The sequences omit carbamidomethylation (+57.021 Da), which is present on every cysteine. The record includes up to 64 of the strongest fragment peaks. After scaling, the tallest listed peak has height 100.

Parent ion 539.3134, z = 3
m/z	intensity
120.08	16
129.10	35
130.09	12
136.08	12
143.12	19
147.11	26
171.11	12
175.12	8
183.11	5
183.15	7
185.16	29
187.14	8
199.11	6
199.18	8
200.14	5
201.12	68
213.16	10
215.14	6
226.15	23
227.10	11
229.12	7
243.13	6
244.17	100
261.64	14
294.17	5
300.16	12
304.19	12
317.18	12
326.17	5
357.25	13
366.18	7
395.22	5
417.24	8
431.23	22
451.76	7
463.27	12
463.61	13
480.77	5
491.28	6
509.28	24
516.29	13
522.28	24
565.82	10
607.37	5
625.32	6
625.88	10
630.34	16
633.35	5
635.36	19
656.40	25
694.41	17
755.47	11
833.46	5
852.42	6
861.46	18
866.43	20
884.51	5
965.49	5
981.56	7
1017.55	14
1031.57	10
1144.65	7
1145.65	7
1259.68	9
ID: DLHRIPEVGLELPK - almost certain, 99%
Precursor error: +5.6 ppm; Intensity explained: 75%; Bonds covered: 12 of 13; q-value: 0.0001; Observed mass: 1614.918 Da; Order taken from the database: D1-L2
Labelled peaks: 147.11 [y1] | 244.17 [y2] | 357.25 [y3] | 656.40 [y6] | 755.47 [y7] | 884.51 [y8] | 981.56 [y9] | 491.28 [y9++] | 625.88 [y11++] | 694.41 [y12++] | 463.27 [y12+++] | 229.12 [b2] | 366.18 [b3] | 522.28 [b4] | 261.64 [b4++] | 635.36 [b5] | 861.46 [b7] | 431.23 [b7++] | 480.77 [b8++] | 1017.55 [b9] | 509.28 [b9++] | 565.82 [b10++] | 1259.68 [b11] | 630.34 [b11++] | 129.10 [y1-H2O] | 130.09 [y1-NH3] | 226.15 [y2-H2O] | 201.12 [a2] | 607.37 [a5] | 833.46 [a7] | 143.12 [int(GL-CO)] | 171.11 [int(GL)] | 199.11 [int(PE-CO)] | 215.14 [int(LE-CO)] | 227.10 [int(PE)] | 243.13 [int(LE)] | 294.17 [int(HR)] | 300.16 [int(GLE)] | 326.17 [int(PEV)] | 625.32 [int(PEVGLE)] | 463.61 [y12+++ 13C]

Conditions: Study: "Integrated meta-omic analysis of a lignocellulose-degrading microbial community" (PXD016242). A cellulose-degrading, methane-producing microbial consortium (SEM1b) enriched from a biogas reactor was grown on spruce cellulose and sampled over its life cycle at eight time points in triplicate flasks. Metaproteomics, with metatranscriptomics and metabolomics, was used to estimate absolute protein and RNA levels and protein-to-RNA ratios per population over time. Sample details: organism: SEM1b microbial consortium (Ruminiclostridium thermocellum, Coprothermobacter proteolyticus, Methanothermobacter thermautotrophicus and others); material: cells from culture; medium: spruce cellulose medium; time: 23 h. Digest: trypsin. MS/MS on Q Exactive, fragmentation by HCD.